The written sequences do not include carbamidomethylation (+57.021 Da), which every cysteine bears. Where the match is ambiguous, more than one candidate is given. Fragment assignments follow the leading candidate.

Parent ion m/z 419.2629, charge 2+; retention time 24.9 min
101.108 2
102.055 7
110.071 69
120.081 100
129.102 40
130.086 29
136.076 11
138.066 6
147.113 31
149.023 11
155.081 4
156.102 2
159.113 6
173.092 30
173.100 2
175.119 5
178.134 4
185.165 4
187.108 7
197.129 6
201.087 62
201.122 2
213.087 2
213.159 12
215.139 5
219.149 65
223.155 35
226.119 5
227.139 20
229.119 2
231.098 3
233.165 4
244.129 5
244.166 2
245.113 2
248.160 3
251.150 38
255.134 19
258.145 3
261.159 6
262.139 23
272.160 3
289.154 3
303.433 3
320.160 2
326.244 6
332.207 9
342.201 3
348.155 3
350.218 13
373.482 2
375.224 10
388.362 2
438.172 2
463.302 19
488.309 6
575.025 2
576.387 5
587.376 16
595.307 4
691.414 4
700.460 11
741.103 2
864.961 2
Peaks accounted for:
101.108 immonium K
110.071 immonium H
129.102 y1-H2O
130.086 y1-NH3
147.113 y1
223.155 a2
244.129 y2-H2O
245.113 y2-NH3
251.150 b2
262.139 y2
326.244 LVL internal
332.207 b3-H2O
342.201 LLD internal
350.218 b3
375.224 y3
463.302 b4
488.309 y4
576.387 b5
587.376 y5
691.414 b6
700.460 y6
Hits:
1) HLVLLDK 0.99
Modified residues: none
Formula: C39H68N10O10
Monoisotopic mass: 836.5120 Da
Mass error: -0.9 ppm
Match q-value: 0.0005
Precursor neutral mass: 836.511 Da

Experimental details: Proteolytic enzyme: trypsin. The instrument used was Q Exactive HF-X.